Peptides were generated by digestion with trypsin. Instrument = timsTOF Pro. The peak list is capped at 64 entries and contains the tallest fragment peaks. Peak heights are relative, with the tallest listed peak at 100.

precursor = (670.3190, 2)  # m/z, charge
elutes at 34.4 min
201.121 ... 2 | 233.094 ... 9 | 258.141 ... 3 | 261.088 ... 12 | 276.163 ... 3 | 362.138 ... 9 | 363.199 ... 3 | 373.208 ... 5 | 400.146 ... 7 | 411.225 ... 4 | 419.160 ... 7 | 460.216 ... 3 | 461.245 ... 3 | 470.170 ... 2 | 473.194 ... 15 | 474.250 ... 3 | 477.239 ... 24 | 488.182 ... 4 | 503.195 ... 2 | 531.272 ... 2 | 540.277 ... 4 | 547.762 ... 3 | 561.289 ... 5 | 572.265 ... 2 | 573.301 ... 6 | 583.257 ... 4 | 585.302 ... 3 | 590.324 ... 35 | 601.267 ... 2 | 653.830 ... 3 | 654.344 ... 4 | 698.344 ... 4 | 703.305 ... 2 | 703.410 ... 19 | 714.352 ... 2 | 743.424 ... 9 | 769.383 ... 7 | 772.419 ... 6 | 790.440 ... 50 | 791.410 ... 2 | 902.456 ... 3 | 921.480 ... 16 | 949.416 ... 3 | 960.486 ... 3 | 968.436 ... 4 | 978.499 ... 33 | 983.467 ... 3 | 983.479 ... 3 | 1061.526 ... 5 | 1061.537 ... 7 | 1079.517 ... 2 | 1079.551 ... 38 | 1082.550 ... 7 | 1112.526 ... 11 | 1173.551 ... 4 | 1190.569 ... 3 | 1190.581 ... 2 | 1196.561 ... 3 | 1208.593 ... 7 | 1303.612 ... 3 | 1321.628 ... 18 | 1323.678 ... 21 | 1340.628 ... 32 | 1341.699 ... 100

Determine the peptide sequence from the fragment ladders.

Charge 2+ and m/z 670.3190 put the neutral mass of the precursor at 1338.623 Da.

From the C-terminus, the y series, with water plus one proton (19.018) as its origin:
y2 276.163: +257.145 = maybe E + K, or R + T; order not shown
y3 363.199: +87.036 = S
y4 477.239: +114.040 = N
y5 590.324: +113.085 = L/I
y6 703.410: +113.086 = L/I
y7 790.440: +87.030 = S
y8 921.480: +131.040 = M
y9 978.499: +57.019 = G
y10 1079.551: +101.052 = T
y11 1208.593: +129.042 = E
Final y -> MH+: 131.04 = M

The b series is read from the N-terminus and starts from a proton (1.007):
b2 261.088: +260.081 = maybe E + M; order not shown
b3 362.138: +101.050 = T
b4 419.160: +57.022 = G

These steps get as far as METGMSLLNS[257.145 Da], leaving the gaps open. L = Leu or Ile.

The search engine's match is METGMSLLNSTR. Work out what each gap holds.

Gap 257.145 -> TR (257.149)
The whole peptide comes to 1338.627 Da, against 1338.623 measured.

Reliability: 99%
Marked peaks: 201.121 int SL | 233.094 a2 | 261.088 b2 | 276.163 y2 | 362.138 b3 | 363.199 y3 | 419.160 b4 | 460.216 y4-NH3 | 461.245 y8^2 | 477.239 y4 | 531.272 y10-H2O^2 | 540.277 y10^2 | 573.301 y5-NH3 | 590.324 y5 | 703.410 y6 | 790.440 y7 | 921.480 y8 | 960.486 y9-H2O | 978.499 y9 | 1061.537 y10-H2O | 1079.551 y10 | 1190.581 y11-H2O | 1208.593 y11